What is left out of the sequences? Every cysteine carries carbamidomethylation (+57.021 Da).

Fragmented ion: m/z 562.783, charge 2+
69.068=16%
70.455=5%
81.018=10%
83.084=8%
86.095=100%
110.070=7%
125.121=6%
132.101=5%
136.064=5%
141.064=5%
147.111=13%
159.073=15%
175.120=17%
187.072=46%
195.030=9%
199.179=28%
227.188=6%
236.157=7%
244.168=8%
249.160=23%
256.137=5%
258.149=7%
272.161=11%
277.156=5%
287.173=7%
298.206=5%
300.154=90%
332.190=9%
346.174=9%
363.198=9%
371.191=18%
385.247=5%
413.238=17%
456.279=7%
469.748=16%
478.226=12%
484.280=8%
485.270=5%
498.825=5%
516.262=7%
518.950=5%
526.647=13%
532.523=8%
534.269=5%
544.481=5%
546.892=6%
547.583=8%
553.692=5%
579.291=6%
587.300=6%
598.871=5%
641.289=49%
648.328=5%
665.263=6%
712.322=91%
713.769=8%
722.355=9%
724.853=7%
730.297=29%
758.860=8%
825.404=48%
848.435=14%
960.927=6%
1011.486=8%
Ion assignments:
- 175.12: y1
- 363.20: y3
- 478.23: y4
- 641.29: y5
- 712.32: y6
- 825.40: y7
- 469.75: y8++
- 187.07: b2
- 300.15: b3
- 413.24: b4
- 484.28: b5
- 346.17: y3-NH3
- 159.07: a2
- 272.16: a3
- 385.25: a4
- 456.28: a5
- 86.10: imm. L/I
Possible identities:
1) DALLAYDSTR [0.99]
Modified residues: none | Formula: C48H77N13O18 | Monoisotopic mass: 1123.5510 Da | Matched intensity: 58% | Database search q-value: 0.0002 | Protein match: Annexin (L484_022108, W9QYY2) | Location: 88-97 | Order not shown by the fragments: D1-A2, S8-T9

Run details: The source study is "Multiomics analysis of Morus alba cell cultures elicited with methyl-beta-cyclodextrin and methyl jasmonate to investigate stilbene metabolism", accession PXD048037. Taxonomy: Morus alba. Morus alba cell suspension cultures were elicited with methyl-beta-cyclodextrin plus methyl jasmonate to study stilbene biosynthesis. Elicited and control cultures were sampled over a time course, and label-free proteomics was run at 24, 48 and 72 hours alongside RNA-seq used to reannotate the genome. Experimental condition: material: suspension culture cells; extract: total protein, phenol extraction, tryptic digest. The peptides result from digestion with trypsin. Instrument: 6550 iFunnel Q-TOF LC/MS (fragmentation by CID).